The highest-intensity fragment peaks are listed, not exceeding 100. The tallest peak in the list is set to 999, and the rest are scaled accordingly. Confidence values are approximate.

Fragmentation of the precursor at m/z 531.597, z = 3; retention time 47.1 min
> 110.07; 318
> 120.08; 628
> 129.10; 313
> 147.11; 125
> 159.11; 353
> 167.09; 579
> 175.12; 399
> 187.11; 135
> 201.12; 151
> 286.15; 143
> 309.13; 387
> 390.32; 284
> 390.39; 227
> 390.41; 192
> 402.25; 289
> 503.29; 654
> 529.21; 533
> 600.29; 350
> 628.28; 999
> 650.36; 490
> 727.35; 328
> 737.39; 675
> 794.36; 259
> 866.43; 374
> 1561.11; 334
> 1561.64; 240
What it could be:
1. [Carbamidomethyl]-HNYGVVESFTVQR [45%]
2. H[Carbamidomethyl]NYGVVESFTVQR [25%]
The doubt is over which residue is modified.
Precursor neutral mass: 1591.769 Da
Marked peaks (first sequence): 628.28 b5, 737.39 y6, 503.29 y4, 120.08 Imm-F, 167.09 a1, 529.21 b4, 650.36 y5, 175.12 y1, 309.13 b2, 866.43 y7, 600.29 a5, 727.35 b6, 110.07 Imm-H, 402.25 y3, 201.12 int TV, 286.15 y2-NH3

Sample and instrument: Source species: Bos taurus. Experimental condition: strain: TBL20 (BL20 infected with Theileria annulata Hissar); material: extracellular vesicles from culture supernatant; treatment: Theileria annulata infection; time: 12 hours conditioning; medium: RPMI with 20% EV-depleted fetal calf serum; extract: ultracentrifugation EV pellet, tryptic digest. Proteins were subjected to digestion with trypsin. Spectrometer: Q Exactive.